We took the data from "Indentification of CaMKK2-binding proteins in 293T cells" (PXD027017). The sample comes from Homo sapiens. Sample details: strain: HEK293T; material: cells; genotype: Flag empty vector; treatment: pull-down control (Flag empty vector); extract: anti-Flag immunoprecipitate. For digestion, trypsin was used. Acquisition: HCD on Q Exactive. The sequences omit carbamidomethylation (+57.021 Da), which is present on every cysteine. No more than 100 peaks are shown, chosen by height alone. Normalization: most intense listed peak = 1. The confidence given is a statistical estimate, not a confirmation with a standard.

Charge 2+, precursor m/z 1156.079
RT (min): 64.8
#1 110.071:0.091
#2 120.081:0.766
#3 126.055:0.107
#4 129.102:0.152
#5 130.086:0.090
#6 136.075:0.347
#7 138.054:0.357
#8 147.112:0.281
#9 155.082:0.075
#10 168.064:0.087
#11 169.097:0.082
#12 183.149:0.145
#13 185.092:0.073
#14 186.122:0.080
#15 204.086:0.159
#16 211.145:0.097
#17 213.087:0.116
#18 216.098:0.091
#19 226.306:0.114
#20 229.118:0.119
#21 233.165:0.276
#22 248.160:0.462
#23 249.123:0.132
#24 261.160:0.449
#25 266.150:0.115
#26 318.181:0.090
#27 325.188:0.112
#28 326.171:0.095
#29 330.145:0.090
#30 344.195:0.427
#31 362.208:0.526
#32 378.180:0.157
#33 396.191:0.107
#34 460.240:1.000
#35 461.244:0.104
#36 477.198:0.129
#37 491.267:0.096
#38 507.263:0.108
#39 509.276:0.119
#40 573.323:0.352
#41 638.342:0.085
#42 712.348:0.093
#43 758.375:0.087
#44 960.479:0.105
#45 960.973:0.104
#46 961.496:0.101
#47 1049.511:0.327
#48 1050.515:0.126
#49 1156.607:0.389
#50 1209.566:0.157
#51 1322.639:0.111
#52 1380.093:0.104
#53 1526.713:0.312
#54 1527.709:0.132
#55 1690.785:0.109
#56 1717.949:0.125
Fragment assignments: 120.081 imm. F, 129.102 y1-H2O, 130.086 y1-NH3, 136.075 imm. Y, 147.112 y1, 183.149 LP-CO internal, 185.092 PS internal, 211.145 LP internal, 213.087 PD internal, 233.165 a2, 248.160 y2, 249.123 FT internal, 261.160 b2, 318.181 GFL internal, 326.171 LPD internal, 344.195 b3-H2O, 362.208 b3, 378.180 FTF-H2O internal, 396.191 FTF internal, 460.240 y4, 461.244 y4 isotope, 477.198 PSYE internal, 491.267 b4-H2O, 509.276 b4, 573.323 y5, 1049.511 y9, 1050.515 y9 isotope, 1322.639 y11, 1526.713 y13, 1527.709 y13 isotope
Matches:
  IFTFLYGFLCPSYELPDTK | 90%
Formula: C112H159N21O30S
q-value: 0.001
Protein: Kinetochore protein NDC80 homolog (NDC80, O14777)
Organism: Homo sapiens